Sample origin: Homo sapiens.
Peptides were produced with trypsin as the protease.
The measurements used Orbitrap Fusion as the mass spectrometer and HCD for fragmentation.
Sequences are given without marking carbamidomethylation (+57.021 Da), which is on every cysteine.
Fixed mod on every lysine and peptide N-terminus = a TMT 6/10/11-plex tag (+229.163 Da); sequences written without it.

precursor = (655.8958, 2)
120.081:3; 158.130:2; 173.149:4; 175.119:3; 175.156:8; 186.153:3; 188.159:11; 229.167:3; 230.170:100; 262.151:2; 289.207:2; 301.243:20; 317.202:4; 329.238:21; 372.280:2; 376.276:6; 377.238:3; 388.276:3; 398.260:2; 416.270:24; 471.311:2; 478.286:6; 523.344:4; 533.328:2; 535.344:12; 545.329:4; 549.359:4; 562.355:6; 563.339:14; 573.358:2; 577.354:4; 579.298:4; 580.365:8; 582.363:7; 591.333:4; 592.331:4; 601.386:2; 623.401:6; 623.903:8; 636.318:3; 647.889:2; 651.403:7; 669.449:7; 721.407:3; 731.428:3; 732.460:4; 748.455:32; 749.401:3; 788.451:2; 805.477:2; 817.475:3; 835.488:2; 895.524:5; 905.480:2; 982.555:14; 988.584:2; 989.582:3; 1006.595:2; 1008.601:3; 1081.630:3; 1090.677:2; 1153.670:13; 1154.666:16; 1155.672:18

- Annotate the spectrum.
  {"523.34": "y2", "580.37": "y3", "651.40": "y4", "748.46": "y5", "895.52": "y6", "982.56": "y7", "329.24": "b1", "416.27": "b2", "563.34": "b3", "731.43": "b5", "788.45": "b6", "573.36": "b7(2+)", "562.36": "y3-H2O", "398.26": "b2-H2O", "545.33": "b3-H2O", "301.24": "a1", "388.28": "a2", "535.34": "a3", "120.08": "immonium F", "230.17": "cleaved tag"}

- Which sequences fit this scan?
  VSFPAGKF
Posterior probability: 0.99
Also possible: none

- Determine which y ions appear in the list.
  y2, y3, y4, y5, y6 and y7.

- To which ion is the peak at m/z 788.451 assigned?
  m/z 788.451 corresponds to b6, i.e. the first 6 residues (VSFPAG), charge 1+.

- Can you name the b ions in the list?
  b1, b2, b3, b5, b6 and b7.